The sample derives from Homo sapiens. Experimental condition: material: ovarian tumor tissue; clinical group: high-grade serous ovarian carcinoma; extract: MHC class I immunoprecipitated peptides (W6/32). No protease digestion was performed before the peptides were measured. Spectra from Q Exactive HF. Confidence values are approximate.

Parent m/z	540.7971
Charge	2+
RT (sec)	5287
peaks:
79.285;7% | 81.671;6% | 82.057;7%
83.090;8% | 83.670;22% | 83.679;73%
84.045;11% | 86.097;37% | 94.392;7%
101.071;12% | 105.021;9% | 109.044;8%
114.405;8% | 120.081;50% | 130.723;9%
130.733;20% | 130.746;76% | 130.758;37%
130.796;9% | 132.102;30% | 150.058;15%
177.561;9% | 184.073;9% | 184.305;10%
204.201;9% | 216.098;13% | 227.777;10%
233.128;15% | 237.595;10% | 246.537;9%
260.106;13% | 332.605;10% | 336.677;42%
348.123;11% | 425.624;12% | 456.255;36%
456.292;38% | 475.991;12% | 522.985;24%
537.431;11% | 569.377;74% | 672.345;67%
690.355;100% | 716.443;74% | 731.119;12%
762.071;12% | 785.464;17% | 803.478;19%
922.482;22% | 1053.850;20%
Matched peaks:
immonium Q-NH3: 84.045
immonium L/I: 86.097
immonium Q: 101.071
immonium F: 120.081
y1+: 150.058
y2-H2O+: 260.106
y3-NH3+: 348.123
b4+: 456.292
b5+: 569.377
b6+: 716.443
b7-H2O+: 785.464
b7+: 803.478
Proposed sequence: SRVLIFSQM
Confidence: 99%
Formula: C48H81N13O13S; Theoretical neutral mass: 1079.5798 Da; Precursor error: -0.1 ppm; Explained intensity: 31%; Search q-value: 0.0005